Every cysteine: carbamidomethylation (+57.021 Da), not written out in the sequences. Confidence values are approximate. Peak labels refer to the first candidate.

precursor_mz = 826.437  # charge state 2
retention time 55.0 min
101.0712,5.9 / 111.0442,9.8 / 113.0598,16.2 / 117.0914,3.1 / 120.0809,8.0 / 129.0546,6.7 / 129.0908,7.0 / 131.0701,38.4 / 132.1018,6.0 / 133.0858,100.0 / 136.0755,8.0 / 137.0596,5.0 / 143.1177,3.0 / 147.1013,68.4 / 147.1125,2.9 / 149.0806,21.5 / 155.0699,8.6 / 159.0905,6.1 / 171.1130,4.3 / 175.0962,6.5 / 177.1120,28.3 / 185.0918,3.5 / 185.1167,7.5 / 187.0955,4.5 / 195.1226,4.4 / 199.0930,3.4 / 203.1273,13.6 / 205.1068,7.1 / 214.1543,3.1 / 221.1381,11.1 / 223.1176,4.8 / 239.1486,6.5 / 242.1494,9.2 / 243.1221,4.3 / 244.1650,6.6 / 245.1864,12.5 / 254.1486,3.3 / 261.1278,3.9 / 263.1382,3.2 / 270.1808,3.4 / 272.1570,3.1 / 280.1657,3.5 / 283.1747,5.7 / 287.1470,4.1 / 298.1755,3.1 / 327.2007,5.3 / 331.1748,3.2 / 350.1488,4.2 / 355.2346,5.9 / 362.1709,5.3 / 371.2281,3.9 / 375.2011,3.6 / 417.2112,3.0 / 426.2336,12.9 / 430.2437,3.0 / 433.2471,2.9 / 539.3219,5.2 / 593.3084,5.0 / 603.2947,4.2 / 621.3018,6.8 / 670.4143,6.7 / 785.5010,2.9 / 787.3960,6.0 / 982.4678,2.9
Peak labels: 101.0712: Q immonium, 132.1018: y1, 136.0755: Y immonium, 143.1177: a2, 159.0905: W immonium, 171.1130: b2, 244.1650: a3, 245.1864: y2, 254.1486: b3-H2O, 355.2346: y3-H2O, 417.2112: b4-H2O, 593.3084: a5, 603.2947: b5-H2O, 621.3018: b5, 670.4143: y6, 982.4678: b8
Peptide: LGTYWPYTPSIQLL (confidence 90%)
Calculated mass: 1650.8657 Da
Explained intensity: 15%
Observed mass: 1650.859 Da
Termini: one end was not made by the enzyme
Order not shown by the fragments: L1-G2, T3-W5, P6-T8, P9-Q12

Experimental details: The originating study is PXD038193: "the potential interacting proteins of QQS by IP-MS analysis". Sample from Arabidopsis thaliana. Experimental condition: material: anthers; time: flower stage 12-15; genotype: wild type; extract: anti-FLAG immunoprecipitation. Proteins were digested with trypsin. Acquisition: HCD on LTQ.